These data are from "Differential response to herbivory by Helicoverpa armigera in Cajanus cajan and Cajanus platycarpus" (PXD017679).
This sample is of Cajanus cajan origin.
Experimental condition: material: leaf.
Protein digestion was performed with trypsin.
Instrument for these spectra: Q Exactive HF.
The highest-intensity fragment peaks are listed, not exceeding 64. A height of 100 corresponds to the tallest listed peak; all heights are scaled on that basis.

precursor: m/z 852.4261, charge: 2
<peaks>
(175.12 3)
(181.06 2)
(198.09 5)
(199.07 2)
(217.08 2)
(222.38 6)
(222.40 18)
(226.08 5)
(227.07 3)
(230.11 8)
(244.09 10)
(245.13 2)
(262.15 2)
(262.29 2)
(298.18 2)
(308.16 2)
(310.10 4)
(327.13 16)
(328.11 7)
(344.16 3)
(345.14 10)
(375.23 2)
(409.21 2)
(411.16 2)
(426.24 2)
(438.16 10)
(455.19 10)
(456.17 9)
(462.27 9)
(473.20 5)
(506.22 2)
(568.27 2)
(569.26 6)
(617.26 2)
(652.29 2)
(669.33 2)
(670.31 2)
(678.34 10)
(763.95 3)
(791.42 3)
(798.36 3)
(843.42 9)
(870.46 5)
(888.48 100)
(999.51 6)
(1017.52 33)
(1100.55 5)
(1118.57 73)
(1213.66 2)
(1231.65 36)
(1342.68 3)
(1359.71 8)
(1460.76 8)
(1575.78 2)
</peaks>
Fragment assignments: 175.12 = y1, 199.07 = internal-DT-H2O, 217.08 = internal-DT, 226.08 = b2-H2O, 227.07 = b2-NH3, 230.11 = internal-TQ, 244.09 = b2, 245.13 = y2-NH3, 262.15 = y2, 298.18 = internal-PLS, 327.13 = b3-H2O, 328.11 = b3-NH3, 345.14 = b3, 375.23 = y3, 455.19 = b4-H2O, 456.17 = b4-NH3, 462.27 = y4, 473.20 = b4, 568.27 = b5-H2O, 569.26 = b5-NH3, 669.33 = b6-H2O, 670.31 = b6-NH3, 678.34 = y6, 791.42 = y7, 798.36 = b7-H2O, 843.42 = parent-H2O²⁺, 870.46 = y8-H2O, 888.48 = y8, 999.51 = y9-H2O, 1017.52 = y9, 1100.55 = y10-H2O, 1118.57 = y10, 1231.65 = y11, 1342.68 = y12-NH3, 1359.71 = y12, 1460.76 = y13, 1575.78 = y14
Best hit: QDTQLTEPLSESISR (prob. 0.99)
Modifications: none
Formula: C70H118N20O29
Monoisotopic mass: 1702.8374 Da
Matched intensity: 86%
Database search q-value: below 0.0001
Precursor neutral mass: 1702.838 Da
Stretches of unproven order: S10-E11